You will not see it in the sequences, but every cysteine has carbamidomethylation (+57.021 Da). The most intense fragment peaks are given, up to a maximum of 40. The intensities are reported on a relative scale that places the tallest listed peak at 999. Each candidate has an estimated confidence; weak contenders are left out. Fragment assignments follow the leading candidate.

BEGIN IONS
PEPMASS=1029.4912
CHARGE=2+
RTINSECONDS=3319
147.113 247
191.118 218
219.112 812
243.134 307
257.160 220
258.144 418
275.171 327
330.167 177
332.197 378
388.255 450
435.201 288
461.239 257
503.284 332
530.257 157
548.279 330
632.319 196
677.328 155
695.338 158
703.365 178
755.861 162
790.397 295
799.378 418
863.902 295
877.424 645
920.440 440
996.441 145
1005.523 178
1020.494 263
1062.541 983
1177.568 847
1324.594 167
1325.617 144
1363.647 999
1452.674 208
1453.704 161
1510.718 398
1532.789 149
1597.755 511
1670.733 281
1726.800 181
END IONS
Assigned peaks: 147.11 is y1 +K | 275.17 is y2 +Q | 388.26 is y3 +L | 503.28 is y4 +D | 632.32 is y5 +E | 703.37 is y6 +A | 790.40 is y7 +S | 877.42 is y8 +S | 1005.52 is y9 +K | 1062.54 is y10 +G | 1177.57 is y11 +D | 1363.65 is y12 +W | 1510.72 is y13 +F | 755.86 is y13^2+ | 1597.76 is y14 +S | 799.38 is y14^2+ | 1726.80 is y15 +E | 863.90 is y15^2+ | 920.44 is y16^2+ +L | 219.11 is b2 +FA | 332.20 is b3 +L | 461.24 is b4 +E | 695.34 is b6 +SF | 996.44 is b8 +WD | 1670.73 is b15 | 257.16 is y2-18 | 258.14 is y2-17 | 530.26 is b5-18 | 677.33 is b6-18 | 191.12 is a2 | 1020.49 is parent-18^2+ | 243.13 is int. LE | 330.17 is int. LES
Proposed sequence: FALESFWDGKSSAEDLQK
ID confidence: 0.99
PTMs: none
Calculated monoisotopic mass: 2056.9742 Da
Mass error: -3.1 ppm
Explained intensity: 89%
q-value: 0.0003
Neutral mass: 2056.968 Da

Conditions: Protease: trypsin. MS used: Q Exactive HF.